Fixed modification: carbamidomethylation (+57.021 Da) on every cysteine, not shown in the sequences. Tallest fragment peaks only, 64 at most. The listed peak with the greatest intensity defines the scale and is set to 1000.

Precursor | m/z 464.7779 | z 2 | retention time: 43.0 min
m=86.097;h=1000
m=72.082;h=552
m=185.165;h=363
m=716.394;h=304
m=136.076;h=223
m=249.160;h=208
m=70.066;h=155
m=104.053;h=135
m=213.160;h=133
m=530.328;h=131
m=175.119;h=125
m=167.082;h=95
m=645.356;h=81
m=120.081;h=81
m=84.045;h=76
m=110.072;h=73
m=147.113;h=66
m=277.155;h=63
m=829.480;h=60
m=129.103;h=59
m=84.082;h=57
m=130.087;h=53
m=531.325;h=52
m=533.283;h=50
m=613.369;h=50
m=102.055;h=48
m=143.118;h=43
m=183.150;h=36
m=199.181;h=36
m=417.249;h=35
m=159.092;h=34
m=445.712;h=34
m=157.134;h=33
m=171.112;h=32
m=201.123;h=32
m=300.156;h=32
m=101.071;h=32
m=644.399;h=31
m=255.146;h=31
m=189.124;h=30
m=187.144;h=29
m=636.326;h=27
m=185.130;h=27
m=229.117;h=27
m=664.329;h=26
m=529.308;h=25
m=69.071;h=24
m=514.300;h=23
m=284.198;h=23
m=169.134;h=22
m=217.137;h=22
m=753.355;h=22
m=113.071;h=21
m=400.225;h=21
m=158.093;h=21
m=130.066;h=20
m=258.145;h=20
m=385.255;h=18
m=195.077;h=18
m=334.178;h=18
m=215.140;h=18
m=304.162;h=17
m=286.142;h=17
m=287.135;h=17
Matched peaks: 175.119 is y1 +R, 304.162 is y2 +E, 417.249 is y3 +L, 530.328 is y4 +I, 645.356 is y5 +D, 716.394 is y6 +A, 829.480 is y7 +L, 213.160 is b2 +VL, 284.198 is b3 +A, 158.093 is y1-NH3, 287.135 is y2-NH3, 185.165 is a2, 157.134 is internal-LA-CO, 185.130 is internal-LA, 201.123 is internal-DI-CO, 229.117 is internal-DI, 300.156 is internal-LAD, 72.082 is imm(V), 84.045 is imm(E-H2O), 86.097 is imm(L/I), 102.055 is imm(E)
Best hit: VLADILER
Reliability: 99%
Modifications: none | Chemical formula: C41H73N11O13 | Theoretical neutral mass: 927.5389 Da | Precursor mass error: +2.5 ppm | Bond coverage: 7 of 7 | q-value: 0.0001 | Precursor neutral mass: 927.541 Da | Stretches of unproven order: none

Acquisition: Proteolytic enzyme: trypsin. Fragmentation method: HCD.